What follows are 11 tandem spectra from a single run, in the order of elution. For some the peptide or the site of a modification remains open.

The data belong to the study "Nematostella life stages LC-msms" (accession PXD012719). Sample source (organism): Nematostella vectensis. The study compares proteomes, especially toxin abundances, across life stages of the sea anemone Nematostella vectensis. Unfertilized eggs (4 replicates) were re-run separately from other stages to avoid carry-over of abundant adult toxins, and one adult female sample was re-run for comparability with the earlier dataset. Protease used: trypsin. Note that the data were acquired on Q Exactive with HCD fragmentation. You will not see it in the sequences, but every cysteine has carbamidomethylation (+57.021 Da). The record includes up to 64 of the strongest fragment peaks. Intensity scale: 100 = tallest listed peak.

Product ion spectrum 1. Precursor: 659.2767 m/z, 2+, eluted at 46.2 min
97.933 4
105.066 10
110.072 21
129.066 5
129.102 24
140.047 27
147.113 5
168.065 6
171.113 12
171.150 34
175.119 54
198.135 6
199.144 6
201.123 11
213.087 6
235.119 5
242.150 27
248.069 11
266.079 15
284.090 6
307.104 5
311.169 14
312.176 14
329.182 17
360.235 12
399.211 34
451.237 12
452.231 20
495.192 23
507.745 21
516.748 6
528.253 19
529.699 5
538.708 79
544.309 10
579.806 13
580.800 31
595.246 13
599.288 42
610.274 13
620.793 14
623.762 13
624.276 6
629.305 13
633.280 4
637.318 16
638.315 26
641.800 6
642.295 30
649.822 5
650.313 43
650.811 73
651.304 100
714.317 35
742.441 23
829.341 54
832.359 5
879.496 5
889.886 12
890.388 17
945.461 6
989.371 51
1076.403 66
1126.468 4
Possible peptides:
  AGLSCDDAESHR (prob. 99%)
Intensity explained: 47% | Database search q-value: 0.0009
Fragment matches:
y9++: 538.708
y9: 1076.403
y1: 175.119
y7: 829.341
y8: 989.371
y5: 599.288
y6: 714.317
y3: 399.211
b3: 242.150
y8++: 495.192
imm(H): 110.072
y4: 528.253
b4: 329.182
y2: 312.176
b4-H2O: 311.169
y10++: 595.246
y11++: 623.762
GL internal: 171.113
LS internal: 201.123
SC internal: 248.069
b2: 129.066
y9-H2O++: 529.699

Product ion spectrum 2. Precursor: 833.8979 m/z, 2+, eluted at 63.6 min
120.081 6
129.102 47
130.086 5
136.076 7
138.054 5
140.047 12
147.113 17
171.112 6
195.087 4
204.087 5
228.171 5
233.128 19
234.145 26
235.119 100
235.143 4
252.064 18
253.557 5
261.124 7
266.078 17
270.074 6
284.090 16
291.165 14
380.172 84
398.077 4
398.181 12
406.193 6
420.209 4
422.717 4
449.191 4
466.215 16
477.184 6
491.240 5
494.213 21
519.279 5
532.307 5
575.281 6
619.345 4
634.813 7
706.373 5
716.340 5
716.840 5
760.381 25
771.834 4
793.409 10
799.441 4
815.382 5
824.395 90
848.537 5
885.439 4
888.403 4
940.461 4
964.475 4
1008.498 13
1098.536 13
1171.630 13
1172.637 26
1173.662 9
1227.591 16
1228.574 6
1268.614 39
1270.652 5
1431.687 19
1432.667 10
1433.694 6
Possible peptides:
  HPYPYTFPTAAEGSK with an M+1 precursor (prob. 98%)
Intensity explained: 65% | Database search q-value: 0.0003
Fragment matches:
b2: 235.119
p-H2O++: 824.395
b3-H2O: 380.172
y1-H2O: 129.102
y12: 1268.614
y2: 234.145
y8: 760.381
y13: 1431.687
PY-CO internal: 233.128
y1: 147.113
y3: 291.165
y10: 1008.498
b3: 398.181
b13: 1432.667
y12++: 634.813
PY internal: 261.124
imm(Y): 136.076
imm(F): 120.081
b11-H2O: 1228.574
b13++: 716.840
y13++: 716.340
y5: 491.240
y1-NH3: 130.086
y4: 420.209
b7-H2O: 888.403

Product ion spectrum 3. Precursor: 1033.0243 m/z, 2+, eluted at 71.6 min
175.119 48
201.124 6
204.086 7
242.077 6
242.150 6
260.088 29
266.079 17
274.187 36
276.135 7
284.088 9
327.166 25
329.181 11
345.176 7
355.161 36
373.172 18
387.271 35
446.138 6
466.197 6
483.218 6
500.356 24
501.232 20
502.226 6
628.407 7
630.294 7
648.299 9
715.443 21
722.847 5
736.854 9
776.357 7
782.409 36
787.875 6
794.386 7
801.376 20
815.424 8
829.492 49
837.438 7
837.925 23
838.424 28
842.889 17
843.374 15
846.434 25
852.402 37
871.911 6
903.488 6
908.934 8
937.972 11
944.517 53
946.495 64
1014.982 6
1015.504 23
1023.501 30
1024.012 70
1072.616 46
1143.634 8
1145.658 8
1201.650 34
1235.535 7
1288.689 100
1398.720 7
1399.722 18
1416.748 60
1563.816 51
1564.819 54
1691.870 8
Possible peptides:
  GDSLQFQSEKDNSQLIVR with an M+1 precursor (prob. 99%)
Intensity explained: 81% | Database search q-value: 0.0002
Fragment matches:
y11: 1288.689
p-NH3++: 1024.012
y16++: 946.495
y12: 1416.748
y13 13C: 1564.819
y8: 944.517
y13: 1563.816
y7: 829.492
y1: 175.119
y9: 1072.616
b4-H2O: 355.161
y2: 274.187
y13++: 782.409
y3: 387.271
y10: 1201.650
p-H2O++: 1023.501
b3: 260.088
y14-NH3++ 13C: 838.424
y14++: 846.434
y4: 500.356
y14-NH3++: 837.925
y6: 715.443
b5: 501.232
b4: 373.172
y12-NH3: 1399.722
SLQ internal: 329.181
y16-NH3++: 937.972
b6: 648.299
y14: 1691.870
y12-H2O: 1398.720
a4: 345.176
y5: 628.407
QF internal: 276.135
b6-H2O: 630.294
b7: 776.357
y14-H2O++: 837.438
b5-H2O: 483.218
SL internal: 201.124
b3-H2O: 242.077
LQ internal: 242.150

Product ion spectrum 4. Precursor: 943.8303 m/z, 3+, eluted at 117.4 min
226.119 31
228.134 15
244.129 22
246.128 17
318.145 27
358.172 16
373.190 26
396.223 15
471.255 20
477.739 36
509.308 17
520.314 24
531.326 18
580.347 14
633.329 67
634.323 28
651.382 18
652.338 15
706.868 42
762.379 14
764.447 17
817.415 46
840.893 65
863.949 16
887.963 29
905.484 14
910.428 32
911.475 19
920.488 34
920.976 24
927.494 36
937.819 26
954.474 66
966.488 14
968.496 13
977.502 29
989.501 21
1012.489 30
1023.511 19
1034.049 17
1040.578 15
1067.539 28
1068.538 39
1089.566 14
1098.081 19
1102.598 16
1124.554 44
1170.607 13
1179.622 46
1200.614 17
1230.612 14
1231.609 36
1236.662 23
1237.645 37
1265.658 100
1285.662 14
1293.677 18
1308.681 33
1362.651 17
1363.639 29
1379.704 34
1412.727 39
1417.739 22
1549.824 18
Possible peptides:
  DKNLYQNIINSIFPTIHGNDEVKR with an M+1 precursor (prob. 99%)
Intensity explained: 48% | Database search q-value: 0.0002
Fragment matches:
y11: 1265.658
y11++: 633.329
y8: 954.474
y7: 817.415
y20++: 1179.622
y12++: 706.868
y12: 1412.727
y8++: 477.739
y16++: 920.488
b2-H2O: 226.119
b5: 634.323
p-NH3+++: 937.819
b2: 244.129
b8: 989.501
b4: 471.255
y16-H2O++: 911.475
y19++: 1098.081
y4: 531.326
y18++: 1034.049
b3: 358.172
b9: 1102.598
y15++: 863.949
NL internal: 228.134
b11++: 652.338
y19-NH3++: 1089.566
b11-H2O: 1285.662
b6: 762.379
y20-H2O++: 1170.607

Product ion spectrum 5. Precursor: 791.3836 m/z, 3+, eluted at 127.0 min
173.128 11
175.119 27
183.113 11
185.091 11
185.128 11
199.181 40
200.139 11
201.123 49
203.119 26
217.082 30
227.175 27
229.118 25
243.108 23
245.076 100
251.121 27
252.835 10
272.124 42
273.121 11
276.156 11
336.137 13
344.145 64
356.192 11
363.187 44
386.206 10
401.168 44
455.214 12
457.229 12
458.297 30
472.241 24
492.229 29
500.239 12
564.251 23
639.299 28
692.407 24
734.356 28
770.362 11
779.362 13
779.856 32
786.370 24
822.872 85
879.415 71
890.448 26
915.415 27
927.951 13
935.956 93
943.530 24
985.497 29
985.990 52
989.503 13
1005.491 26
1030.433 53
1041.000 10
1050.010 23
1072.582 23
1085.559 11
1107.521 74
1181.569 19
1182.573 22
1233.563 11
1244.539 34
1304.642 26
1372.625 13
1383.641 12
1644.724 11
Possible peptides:
  GVDEVLLSGQKDVDEFFESEK with an M+2 precursor (prob. 99%)
Intensity explained: 67% | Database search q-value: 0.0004
Fragment matches:
DE internal: 245.076
y16++: 935.956
y14++: 822.872
y19++: 1107.521
y15++: 879.415
VDE internal: 344.145
y8: 1030.433
LS internal: 201.123
y3: 363.187
b4: 401.168
b3: 272.124
LL-CO internal: 199.181
y10: 1244.539
ES internal: 217.082
y17++: 985.497
y4: 492.229
y5: 639.299
LL internal: 227.175
y7: 915.415
EV internal: 229.118
a5: 472.241
y6: 786.370
y18++: 1050.010
y13++: 779.362
y11: 1372.625
b5: 500.239
DEVL internal: 457.229
LS-H2O internal: 183.113
LS-CO internal: 173.128
y2: 276.156
SGQ internal: 273.121
y13-H2O++: 770.362
y14: 1644.724
y18-H2O++: 1041.000
LSGQ internal: 386.206

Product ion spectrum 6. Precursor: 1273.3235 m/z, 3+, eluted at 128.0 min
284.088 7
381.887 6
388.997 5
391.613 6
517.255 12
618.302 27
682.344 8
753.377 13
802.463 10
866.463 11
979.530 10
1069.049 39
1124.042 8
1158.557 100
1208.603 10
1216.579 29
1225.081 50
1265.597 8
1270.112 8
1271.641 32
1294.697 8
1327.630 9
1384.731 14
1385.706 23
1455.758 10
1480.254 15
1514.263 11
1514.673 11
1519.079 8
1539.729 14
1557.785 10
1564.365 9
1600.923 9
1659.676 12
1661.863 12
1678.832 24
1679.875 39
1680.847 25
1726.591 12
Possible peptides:
  AAVHQLTVGLGMDGNTLPPDSTALAILPNTLDTPMNR with an M+3 precursor (prob. 60%)
  other (prob. 40%)
Fragment matches:
y10: 1158.557
y20++: 1069.049
y11: 1271.641
y5: 618.302
y12: 1384.731
y4: 517.255
y13: 1455.758
b8-H2O: 802.463
b23++: 1124.042

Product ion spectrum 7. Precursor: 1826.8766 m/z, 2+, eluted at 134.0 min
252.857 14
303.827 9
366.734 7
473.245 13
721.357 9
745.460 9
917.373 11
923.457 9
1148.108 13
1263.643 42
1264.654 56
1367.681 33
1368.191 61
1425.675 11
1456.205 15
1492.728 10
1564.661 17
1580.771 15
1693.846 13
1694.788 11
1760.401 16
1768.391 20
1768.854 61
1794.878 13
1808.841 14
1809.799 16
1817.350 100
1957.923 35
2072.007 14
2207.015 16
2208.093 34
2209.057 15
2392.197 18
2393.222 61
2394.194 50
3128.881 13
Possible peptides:
  DGQAMLWDLNDGKHLYTLSGGDIINAMTFSPNR with an M+2 precursor (prob. 90%)
Intensity explained: 50% | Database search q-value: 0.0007
Fragment matches:
p-NH3++: 1817.350
y25++ 13C: 1368.191
y11 13C: 1264.654
y11: 1263.643
y25++: 1367.681
y32++: 1768.391
y22: 2392.197
b14-NH3: 1564.661
b29-H2O++: 1580.771
b18: 2072.007
y4: 473.245
b15: 1694.788
b8: 917.373
y14: 1492.728
y6: 721.357
y8: 923.457

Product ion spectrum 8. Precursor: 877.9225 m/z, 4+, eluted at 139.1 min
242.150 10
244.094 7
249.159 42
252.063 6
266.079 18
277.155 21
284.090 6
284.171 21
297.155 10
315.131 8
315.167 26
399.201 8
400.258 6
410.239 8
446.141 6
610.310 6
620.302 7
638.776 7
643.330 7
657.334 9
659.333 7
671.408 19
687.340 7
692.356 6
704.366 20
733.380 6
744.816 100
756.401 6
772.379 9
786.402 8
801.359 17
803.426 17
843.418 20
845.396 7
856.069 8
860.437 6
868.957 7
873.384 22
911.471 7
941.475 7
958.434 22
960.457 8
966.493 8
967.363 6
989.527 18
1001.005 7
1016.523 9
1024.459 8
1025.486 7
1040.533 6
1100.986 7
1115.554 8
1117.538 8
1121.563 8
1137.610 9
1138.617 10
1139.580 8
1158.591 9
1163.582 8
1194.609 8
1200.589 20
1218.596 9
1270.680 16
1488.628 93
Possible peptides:
  YIAENLVADGATLQMGIGSIPDCCLAELMDHK with an M+3 precursor (prob. 90%)
Intensity explained: 59% | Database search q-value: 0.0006
Fragment matches:
y12++: 744.816
y12: 1488.628
a2: 249.159
GIGS internal: 315.167
y17++: 958.434
y15++: 873.384
b2: 277.155
y2: 284.171
b12-H2O: 1200.589
b6: 704.366
y13++: 801.359
b7: 803.426
LQ internal: 242.150
y6: 772.379
b12: 1218.596
y3: 399.201
AEN internal: 315.131
b7-NH3: 786.402
b11: 1117.538
y10++: 638.776
y5: 643.330
EN internal: 244.094
b6-NH3: 687.340

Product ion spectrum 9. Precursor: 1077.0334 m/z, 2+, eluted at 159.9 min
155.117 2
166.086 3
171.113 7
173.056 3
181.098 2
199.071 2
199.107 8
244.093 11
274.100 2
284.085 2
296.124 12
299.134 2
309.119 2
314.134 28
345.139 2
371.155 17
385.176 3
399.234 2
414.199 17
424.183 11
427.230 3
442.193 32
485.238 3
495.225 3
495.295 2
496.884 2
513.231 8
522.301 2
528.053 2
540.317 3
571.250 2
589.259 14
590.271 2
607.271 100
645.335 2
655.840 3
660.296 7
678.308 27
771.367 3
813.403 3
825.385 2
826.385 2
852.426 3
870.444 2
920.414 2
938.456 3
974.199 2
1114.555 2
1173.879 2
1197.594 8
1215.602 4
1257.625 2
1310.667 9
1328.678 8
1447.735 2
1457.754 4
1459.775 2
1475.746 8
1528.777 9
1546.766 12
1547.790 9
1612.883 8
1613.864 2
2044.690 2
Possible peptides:
  AGLGGALSGEGPFTIFAPTDGAF (prob. 90%)
Intensity explained: 77% | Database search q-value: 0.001
Fragment matches:
y6: 607.271
PTDGA internal: 442.193
PTD internal: 314.134
y7: 678.308
PTDG internal: 371.155
y6-H2O: 589.259
PTD-H2O internal: 296.124
b17: 1546.766
GEG internal: 244.093
b15-H2O: 1310.667
b17-H2O: 1528.777
b16: 1475.746
PT internal: 199.107
b15: 1328.678
b14-H2O: 1197.594
GL internal: 171.113
y7-H2O: 660.296
b16-H2O: 1457.754
b14: 1215.602
b6: 427.230
y1: 166.086
b11-H2O: 852.426
y9: 938.456
b10: 813.403
DG internal: 173.056
b7: 540.317
y8 13C: 826.385
b13: 1114.555
b11: 870.444
y8: 825.385
TDGA internal: 345.139
PT-H2O internal: 181.098
b7-H2O: 522.301
a6: 399.234

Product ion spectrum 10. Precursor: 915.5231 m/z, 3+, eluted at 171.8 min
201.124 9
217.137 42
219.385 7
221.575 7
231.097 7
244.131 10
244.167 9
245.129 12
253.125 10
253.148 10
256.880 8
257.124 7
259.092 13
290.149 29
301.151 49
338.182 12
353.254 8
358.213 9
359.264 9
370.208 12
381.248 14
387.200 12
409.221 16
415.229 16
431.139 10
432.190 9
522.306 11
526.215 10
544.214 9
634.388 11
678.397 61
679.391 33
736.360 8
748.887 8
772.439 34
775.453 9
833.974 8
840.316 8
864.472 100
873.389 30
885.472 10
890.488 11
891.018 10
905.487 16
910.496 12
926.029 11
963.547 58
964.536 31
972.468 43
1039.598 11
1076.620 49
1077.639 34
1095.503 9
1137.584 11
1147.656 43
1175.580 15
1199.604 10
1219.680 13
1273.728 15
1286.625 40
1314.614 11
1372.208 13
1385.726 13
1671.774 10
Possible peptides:
  SKAQPFIPIGILGTTAAIVWGVIAYR with an M+2 precursor (prob. 90%)
Intensity explained: 39% | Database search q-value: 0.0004
Fragment matches:
y7: 864.472
y6: 678.397
y8: 963.547
y9: 1076.620
y10: 1147.656
b7: 772.439
b4: 415.229
y3: 409.221
IPIG internal: 381.248
y23-H2O++: 1219.680
y2: 338.182
y4: 522.306
b10: 1039.598
TAA internal: 244.131
PFI internal: 358.213
b17++: 833.974

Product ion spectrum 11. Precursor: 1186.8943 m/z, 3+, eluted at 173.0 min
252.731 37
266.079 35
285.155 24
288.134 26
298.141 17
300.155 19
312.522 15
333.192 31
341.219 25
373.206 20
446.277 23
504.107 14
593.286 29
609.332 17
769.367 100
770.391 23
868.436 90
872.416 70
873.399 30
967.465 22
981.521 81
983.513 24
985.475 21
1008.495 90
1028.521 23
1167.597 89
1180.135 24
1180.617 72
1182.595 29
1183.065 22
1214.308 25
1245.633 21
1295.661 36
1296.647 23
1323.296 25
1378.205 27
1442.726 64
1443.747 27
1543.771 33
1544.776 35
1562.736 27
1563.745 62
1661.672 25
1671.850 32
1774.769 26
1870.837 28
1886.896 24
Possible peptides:
  FSAQ[Deamidated]TEQECVDHEVLLQTFQWLVCYLWK (prob. 70%)
  FSAQTEQ[Deamidated]ECVDHEVLLQTFQWLVCYLWK (prob. 20%)
Fragment matches for the first candidate:
y5: 769.367
y6: 868.436
y8: 1167.597
y7: 981.521
y10: 1442.726
y9: 1295.661
y11 13C: 1544.776
y11: 1543.771
y12: 1671.850
y2: 333.192
y24++: 1562.736
b15: 1774.769
b3-H2O: 288.134
b14: 1661.672
y3: 446.277
y4: 609.332